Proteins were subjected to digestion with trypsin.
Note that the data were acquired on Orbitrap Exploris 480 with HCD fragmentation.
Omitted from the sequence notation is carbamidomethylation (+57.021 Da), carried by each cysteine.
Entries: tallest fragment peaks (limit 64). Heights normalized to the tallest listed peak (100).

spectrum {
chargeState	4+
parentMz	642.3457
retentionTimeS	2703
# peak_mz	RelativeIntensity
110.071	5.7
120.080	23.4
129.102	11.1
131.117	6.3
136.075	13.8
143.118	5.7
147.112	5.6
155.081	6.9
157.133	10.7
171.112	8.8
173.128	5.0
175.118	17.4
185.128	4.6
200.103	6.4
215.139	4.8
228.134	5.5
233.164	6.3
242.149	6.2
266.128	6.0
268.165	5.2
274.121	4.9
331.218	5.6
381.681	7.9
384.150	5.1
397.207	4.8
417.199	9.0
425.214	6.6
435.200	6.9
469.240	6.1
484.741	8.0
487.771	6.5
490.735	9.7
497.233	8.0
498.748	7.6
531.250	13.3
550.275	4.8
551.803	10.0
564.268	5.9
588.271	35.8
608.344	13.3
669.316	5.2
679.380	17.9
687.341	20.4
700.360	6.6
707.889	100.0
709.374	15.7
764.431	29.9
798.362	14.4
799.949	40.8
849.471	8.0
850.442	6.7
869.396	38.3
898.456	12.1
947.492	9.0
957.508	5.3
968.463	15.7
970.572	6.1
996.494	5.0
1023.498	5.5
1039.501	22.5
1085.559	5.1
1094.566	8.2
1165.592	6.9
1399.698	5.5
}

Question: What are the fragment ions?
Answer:
143.118 int(AV-CO)
157.133 int(AI-CO)
171.112 int(AV)
175.118 y1
185.128 int(AI)
200.103 int(GAA)
215.139 int(LT)
242.149 int(IQ)
331.218 y2
435.200 b8++
484.741 b9++
487.771 y9++
551.803 y10++
608.344 y11++
669.316 b6
679.380 y13++
707.889 y14++
764.431 y15++
798.362 b7
799.949 y16++
849.471 y17++
869.396 b8
957.508 y9-NH3
968.463 b9
1039.501 b10
1085.559 y10-NH3

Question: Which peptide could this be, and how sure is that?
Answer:
- KDVNPDEAVAIGAAIQGSVLTGERR (99%)
Likely also present: MPGIEPHAFFLVGPSGDR, charge 3, m/z 642.99; its peaks: y5 531.250, y6 588.271, y7 687.341, y9 947.492, y11 1165.592, y13 1399.698